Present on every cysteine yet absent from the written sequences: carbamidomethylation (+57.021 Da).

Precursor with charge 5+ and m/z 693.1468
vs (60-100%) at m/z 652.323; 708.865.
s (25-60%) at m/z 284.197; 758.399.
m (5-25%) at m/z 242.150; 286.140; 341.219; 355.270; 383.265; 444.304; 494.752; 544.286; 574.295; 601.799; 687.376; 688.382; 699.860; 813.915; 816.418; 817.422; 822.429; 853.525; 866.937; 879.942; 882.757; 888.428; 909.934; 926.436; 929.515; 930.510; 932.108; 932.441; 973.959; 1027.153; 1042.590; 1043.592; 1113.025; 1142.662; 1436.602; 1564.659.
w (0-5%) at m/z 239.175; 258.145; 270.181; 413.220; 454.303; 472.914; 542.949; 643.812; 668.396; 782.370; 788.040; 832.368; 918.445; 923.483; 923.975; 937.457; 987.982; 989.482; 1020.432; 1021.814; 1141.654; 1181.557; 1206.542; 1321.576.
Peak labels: 444.30 = y3+ | 413.22 = y6++ | 494.75 = y7++ | 544.29 = y8++ | 601.80 = y9++ | 652.32 = y10++ | 708.87 = y11++ | 472.91 = y11+++ | 758.40 = y12++ | 822.43 = y13++ | 879.94 = y14++ | 270.18 = b3+ | 909.93 = b17++ | 973.96 = b18++ | 643.81 = y10-NH3++ | 699.86 = y11-H2O++ | 813.92 = y13-NH3++
Candidate: LGVVNGLM(+15.99)TTVHSYTNDQVLTDVYHEDLRR
Confidence: 0.90
Next best: none
Modifications: oxidation on M8 | Intensity explained: 45% | Taxon: Cupriavidus necator | Measured neutral mass: 3460.698 Da | Residues the ladder does not order: L1-V3, V4-N16, H25-D27, L28-R30
Looks chimeric with: LQVLLELGVEGGR (2+, m/z 691.90): 242.15 = b2+ | 341.22 = b3+ | 454.30 = b4+ | 574.30 = y6+ | 687.38 = y7+ | 816.42 = y8+ | 1042.59 = y10+ | 1141.65 = y11+

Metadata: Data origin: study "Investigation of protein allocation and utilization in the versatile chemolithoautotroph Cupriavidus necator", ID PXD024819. Origin (species): Cupriavidus necator H16. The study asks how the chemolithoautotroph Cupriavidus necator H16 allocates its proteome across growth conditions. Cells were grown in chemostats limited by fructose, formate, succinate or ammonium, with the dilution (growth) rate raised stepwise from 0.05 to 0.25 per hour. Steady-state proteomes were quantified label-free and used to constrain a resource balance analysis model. Conditions of this sample: strain: H16 (DSM 428); genome: GCA_000009285.2; material: whole cells; setting: chemostat steady state; medium: minimal medium, ammonium limitation (fructose carbon source); dilution rate: 0.25 per hour. The protease here was trypsin. The fragmentation method was HCD, and the measurements were made on Q Exactive HF.